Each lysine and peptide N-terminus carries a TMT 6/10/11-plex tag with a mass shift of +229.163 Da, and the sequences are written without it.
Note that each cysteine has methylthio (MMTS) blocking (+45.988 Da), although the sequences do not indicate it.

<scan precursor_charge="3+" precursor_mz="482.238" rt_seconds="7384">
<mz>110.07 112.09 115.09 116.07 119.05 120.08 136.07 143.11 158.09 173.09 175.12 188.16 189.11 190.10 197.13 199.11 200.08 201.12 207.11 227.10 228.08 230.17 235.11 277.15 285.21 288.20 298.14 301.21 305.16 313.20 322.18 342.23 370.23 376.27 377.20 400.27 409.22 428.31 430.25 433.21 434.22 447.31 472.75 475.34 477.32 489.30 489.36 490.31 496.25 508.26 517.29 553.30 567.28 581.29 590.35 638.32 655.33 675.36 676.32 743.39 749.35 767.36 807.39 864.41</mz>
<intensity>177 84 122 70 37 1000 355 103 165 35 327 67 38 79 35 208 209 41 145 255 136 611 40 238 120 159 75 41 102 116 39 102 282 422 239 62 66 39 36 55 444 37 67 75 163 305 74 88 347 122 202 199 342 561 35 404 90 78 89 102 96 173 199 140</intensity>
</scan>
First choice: M(ox)GFPEAASSFR - very strong
Elemental formula: C61[13C]4H98N15[15N]O19S; Share of listed intensity explained: 62%; Cleavages seen: 10 of 10; Observed mass: 1443.692 Da; Stretches of unproven order: none
What each peak is: immonium F (120.08), whole tag (230.17), b3 (581.29), b2 (434.22), y6 (638.32), y4 (496.25), y5 (567.28), y1 (175.12), b2-CH4SO (370.23), int PE (227.10), b1 (377.20), int PE-CO (199.11), b3-CH4SO (517.29), a3 (553.30), b5 (807.39), y7 (767.36), y1-NH3 (158.09), int SF-CO (207.11), y8 (864.41), y2-NH3 (305.16), b5-CH4SO (743.39), y7-H2O (749.35), immonium R-NH3 (112.09), int PEA (298.14), y3 (409.22), int SF (235.11), y2 (322.18)

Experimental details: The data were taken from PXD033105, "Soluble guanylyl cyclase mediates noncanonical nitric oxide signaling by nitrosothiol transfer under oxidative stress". Species listed for the study: Mus musculus and Rattus norvegicus. The digest was prepared with trypsin. Instrument used: Q Exactive HF.